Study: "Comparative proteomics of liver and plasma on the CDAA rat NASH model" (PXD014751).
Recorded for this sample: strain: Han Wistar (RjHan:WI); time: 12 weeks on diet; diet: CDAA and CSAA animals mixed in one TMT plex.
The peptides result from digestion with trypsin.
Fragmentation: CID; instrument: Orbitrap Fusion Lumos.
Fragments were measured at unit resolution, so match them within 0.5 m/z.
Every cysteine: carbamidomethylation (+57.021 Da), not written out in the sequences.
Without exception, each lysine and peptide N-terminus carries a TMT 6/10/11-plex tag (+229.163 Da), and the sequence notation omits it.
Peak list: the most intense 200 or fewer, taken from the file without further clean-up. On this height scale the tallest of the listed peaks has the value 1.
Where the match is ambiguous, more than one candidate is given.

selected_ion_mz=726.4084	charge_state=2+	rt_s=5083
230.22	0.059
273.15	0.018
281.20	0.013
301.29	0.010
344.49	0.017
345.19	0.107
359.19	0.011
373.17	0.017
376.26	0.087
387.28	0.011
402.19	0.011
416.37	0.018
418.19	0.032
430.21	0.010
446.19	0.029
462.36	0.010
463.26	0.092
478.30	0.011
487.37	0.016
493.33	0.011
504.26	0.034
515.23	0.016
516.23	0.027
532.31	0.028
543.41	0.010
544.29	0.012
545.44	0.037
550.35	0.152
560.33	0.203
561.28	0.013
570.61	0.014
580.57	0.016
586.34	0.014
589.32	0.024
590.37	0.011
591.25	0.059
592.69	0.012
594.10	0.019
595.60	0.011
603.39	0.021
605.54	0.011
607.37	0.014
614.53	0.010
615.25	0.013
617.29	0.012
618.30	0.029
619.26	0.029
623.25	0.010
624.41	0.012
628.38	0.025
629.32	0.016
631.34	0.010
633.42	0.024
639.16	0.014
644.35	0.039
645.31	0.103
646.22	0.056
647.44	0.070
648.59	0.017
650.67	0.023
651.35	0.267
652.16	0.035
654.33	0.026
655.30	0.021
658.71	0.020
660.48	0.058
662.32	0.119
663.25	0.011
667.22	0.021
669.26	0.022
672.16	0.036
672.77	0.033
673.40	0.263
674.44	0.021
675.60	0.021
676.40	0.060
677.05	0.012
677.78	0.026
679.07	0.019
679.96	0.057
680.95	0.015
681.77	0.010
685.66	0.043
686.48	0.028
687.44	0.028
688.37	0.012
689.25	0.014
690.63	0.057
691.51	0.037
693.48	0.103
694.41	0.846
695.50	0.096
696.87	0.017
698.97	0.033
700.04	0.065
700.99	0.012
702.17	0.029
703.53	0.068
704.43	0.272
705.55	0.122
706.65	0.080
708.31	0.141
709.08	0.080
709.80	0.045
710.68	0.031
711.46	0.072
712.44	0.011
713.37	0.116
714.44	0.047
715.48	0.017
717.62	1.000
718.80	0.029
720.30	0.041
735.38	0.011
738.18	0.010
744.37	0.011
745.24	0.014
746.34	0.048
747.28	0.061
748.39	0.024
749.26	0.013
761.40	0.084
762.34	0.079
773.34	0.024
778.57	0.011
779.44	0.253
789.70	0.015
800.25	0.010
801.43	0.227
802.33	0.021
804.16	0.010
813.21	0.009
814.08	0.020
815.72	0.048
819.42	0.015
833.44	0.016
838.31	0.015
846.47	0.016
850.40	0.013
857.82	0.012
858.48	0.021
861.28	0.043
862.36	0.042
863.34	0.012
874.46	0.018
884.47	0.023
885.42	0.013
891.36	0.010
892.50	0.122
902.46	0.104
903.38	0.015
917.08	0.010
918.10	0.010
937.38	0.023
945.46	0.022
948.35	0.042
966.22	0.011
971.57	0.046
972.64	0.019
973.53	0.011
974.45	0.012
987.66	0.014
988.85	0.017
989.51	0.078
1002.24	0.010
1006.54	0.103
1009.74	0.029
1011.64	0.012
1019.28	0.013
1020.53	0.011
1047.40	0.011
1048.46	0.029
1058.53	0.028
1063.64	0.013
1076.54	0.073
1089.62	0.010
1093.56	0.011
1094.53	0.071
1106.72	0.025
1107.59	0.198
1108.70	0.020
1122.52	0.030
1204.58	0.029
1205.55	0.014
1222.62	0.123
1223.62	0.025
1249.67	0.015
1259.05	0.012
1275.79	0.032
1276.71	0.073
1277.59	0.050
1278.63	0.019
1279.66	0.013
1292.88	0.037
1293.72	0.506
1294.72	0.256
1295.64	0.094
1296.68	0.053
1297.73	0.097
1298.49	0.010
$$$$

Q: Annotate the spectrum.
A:
376.26  y1
463.26  y2
550.35  y3
651.35  y4
779.44  y5
892.50  y6
1006.54  y7
1107.59  y8
345.19  b1
560.33  b3
673.40  b4
801.43  b5
902.46  b6
1076.54  b8
633.42  y4-18
761.40  y5-18
884.47  b6-18
971.57  b7-18
1058.53  b8-18
418.19  a2
717.62  prec-18(2+)
561.28  b3 13C
652.16  y4 13C
674.44  b4 13C
802.33  b5 13C
903.38  b6 13C
972.64  b7-18 13C
1108.70  y8 13C

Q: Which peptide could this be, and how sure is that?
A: {"DTNIQTSSK": "99%"}